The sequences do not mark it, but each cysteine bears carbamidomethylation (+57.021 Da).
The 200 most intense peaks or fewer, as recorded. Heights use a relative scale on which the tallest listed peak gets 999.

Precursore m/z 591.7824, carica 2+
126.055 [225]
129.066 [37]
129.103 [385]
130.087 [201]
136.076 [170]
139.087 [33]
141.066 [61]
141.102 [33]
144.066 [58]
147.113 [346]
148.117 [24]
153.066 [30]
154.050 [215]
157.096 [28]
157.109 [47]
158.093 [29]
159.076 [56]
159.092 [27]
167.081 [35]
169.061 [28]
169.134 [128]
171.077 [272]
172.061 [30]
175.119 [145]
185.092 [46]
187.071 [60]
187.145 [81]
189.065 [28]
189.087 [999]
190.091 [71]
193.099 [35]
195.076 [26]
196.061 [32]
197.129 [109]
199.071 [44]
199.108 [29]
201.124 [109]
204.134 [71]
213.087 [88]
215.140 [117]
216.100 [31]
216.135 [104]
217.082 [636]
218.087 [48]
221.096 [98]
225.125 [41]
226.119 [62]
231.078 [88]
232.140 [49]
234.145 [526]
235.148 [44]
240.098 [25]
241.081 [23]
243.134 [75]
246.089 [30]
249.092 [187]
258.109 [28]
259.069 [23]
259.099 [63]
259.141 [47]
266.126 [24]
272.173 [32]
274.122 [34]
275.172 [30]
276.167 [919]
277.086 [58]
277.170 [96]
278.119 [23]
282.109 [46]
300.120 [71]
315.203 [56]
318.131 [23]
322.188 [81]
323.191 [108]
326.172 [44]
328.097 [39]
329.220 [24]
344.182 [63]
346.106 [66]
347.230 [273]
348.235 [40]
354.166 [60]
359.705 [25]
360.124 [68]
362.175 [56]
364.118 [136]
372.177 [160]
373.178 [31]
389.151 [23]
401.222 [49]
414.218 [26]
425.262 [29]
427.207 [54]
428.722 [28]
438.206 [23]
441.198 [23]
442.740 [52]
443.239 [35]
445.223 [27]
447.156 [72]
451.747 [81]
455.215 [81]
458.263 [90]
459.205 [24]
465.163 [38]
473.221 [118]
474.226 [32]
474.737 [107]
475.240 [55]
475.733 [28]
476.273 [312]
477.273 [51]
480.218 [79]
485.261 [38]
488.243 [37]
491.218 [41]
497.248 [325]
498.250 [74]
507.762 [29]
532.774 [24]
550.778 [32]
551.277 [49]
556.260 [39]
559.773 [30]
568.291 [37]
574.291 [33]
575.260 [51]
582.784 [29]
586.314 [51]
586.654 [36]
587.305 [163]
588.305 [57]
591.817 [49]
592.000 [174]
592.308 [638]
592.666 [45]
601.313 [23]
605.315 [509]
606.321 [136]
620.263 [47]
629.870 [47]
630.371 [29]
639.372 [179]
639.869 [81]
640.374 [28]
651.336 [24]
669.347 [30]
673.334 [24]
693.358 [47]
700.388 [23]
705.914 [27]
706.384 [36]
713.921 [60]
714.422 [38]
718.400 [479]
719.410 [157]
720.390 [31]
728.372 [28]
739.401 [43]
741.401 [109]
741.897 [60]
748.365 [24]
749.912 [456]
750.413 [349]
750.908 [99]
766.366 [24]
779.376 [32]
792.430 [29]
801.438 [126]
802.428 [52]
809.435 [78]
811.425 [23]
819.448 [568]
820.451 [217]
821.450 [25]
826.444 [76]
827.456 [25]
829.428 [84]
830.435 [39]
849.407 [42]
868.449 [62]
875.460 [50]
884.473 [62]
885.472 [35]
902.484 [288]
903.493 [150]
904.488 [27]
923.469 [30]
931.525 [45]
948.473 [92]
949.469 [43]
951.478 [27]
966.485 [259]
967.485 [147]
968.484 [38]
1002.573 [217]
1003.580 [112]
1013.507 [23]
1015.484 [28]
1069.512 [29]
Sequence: SEM[Oxidation]TLEELSK
Match probability: 99%
Explained intensity: 50% | Bonds covered: 8 of 9 | Organism: Bombyx mori
Fragment annotation: 129.10 = y1-H2O | 130.09 = y1-NH3 | 147.11 = y1 | 148.12 = y1 M+1 | 187.15 = internal-TL-CO | 189.09 = a2 | 190.09 = a2 M+1 | 197.13 = internal-TL-H2O | 199.07 = b2-H2O | 201.12 = internal-LS | 215.14 = internal-TL | 216.14 = y2-H2O | 217.08 = b2 | 218.09 = b2 M+1 | 221.10 = internal-M[Oxidation]T-CO | 225.13 = internal-LE-H2O | 231.08 = internal-M[Oxidation]T-H2O | 234.15 = y2 | 235.15 = y2 M+1 | 243.13 = internal-LE | 249.09 = internal-M[Oxidation]T | 277.09 = internal-EM[Oxidation] | 300.12 = b3-CH4SO | 326.17 = internal-TLE-H2O | 329.22 = y3-H2O | 344.18 = internal-TLE | 346.11 = b3-H2O | 347.23 = y3 | 348.24 = y3 M+1 | 354.17 = internal-LEE-H2O | 359.71 = y6++ | 362.18 = internal-M[Oxidation]TL | 364.12 = b3 | 372.18 = internal-LEE | 373.18 = internal-LEE M+1 | 401.22 = y7-H2O++ | 447.16 = b4-H2O | 458.26 = y4-H2O | 465.16 = b4 | 474.74 = y8-H2O++ | 475.24 = y8-H2O++ M+1 | 476.27 = y4 | 477.27 = y4 M+1 | 485.26 = internal-LEEL | 491.22 = internal-EM[Oxidation]TL | 587.31 = y5-H2O | 588.31 = y5-H2O M+1 | 605.32 = y5 | 606.32 = y5 M+1 | 700.39 = y6-H2O | 718.40 = y6 | 719.41 = y6 M+1 | 801.44 = y7-H2O | 802.43 = y7-NH3 | 819.45 = y7 | 820.45 = y7 M+1 | 821.45 = y7 M+2 | 902.48 = y8-CH4SO | 903.49 = y8-CH4SO M+1 | 948.47 = y8-H2O | 949.47 = y8-H2O M+1 | 966.49 = y8 | 967.49 = y8 M+1 | 968.48 = y8 M+2

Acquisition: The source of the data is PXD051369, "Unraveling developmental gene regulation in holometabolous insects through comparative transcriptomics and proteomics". Species of origin: Bombyx mori. Sample details: material: whole animal; time: pupa, day 3 post-pupation; stage: pupa. Proteolysis was carried out with trypsin. Spectra from Orbitrap Exploris 480, fragmentation method HCD.